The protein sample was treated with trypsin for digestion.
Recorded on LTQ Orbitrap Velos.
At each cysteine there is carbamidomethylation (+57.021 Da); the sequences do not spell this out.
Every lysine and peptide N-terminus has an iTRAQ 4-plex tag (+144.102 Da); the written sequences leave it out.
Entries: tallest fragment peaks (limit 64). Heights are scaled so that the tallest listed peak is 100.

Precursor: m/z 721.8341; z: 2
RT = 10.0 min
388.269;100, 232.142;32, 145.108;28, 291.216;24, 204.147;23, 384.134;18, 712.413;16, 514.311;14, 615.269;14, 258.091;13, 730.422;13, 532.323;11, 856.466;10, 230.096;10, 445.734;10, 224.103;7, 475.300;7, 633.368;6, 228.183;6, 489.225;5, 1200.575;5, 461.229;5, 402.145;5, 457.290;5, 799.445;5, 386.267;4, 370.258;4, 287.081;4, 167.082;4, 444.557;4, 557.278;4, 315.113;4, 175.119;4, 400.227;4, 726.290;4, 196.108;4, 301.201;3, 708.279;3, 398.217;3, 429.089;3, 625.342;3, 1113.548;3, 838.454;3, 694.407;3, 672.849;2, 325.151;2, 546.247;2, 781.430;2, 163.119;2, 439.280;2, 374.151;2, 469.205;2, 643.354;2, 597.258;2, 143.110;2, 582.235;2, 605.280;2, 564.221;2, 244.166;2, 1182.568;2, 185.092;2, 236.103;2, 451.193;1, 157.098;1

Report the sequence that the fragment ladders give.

Precursor (2+) at m/z 721.8341: neutral mass 1441.654 Da.

y-ion series, C-terminus onward, starting at 19.018 (water plus a proton):
y1 291.216: +272.198 = K(+144.10)
y2 388.269: +97.053 = P
y3 475.300: +87.031 = S
y4 532.323: +57.023 = G
y5 633.368: +101.045 = T
y6 730.422: +97.054 = P
Delta (MH+ - last y): 712.24 = an open gap

In the b series, reading runs from the N-terminus and begins at a proton (1.007):
b1 232.142: +231.135 = S with the terminal +144.10
b3 489.225: +257.083 = tentatively C(+57.02) + P, or E + Q, order unknown
b4 546.247: +57.022 = G

Between the cleavages of b 546.247 and y 730.422, by the precursor mass: 167.00 = S(+79.97)

Reading, N- to C-terminus: S[gap 257.083]GS(+79.97)PTGSPK (unresolved stretches are given as masses).

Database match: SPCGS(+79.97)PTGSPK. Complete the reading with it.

257.083: PC(+57.02), 257.083 by calculation
Its calculated mass is 1441.652 Da, and the precursor gives 1441.654.

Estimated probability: 99%
Peak labels: 291.216 = y1; 388.269 = y2; 475.300 = y3; 532.323 = y4; 633.368 = y5; 730.422 = y6; 232.142 = b1; 489.225 = b3; 546.247 = b4; 370.258 = y2-H2O; 457.290 = y3-H2O; 514.311 = y4-H2O; 712.413 = y6-H2O; 799.445 = y7-H3PO4; 400.227 = y7-H3PO4++; 856.466 = y8-H3PO4; 1113.548 = y10-H3PO4; 557.278 = y10-H3PO4++; 597.258 = y10-H2O++; 615.269 = b5-H3PO4; 204.147 = a1; 301.201 = a2; 461.229 = a3; 672.849 = precursor-H3PO4++; 157.098 = SP-CO internal; 167.082 = SP-H2O internal; 185.092 = SP internal; 230.096 = PC-CO internal; 258.091 = PC internal; 315.113 = PCG internal; 145.108 = intact tag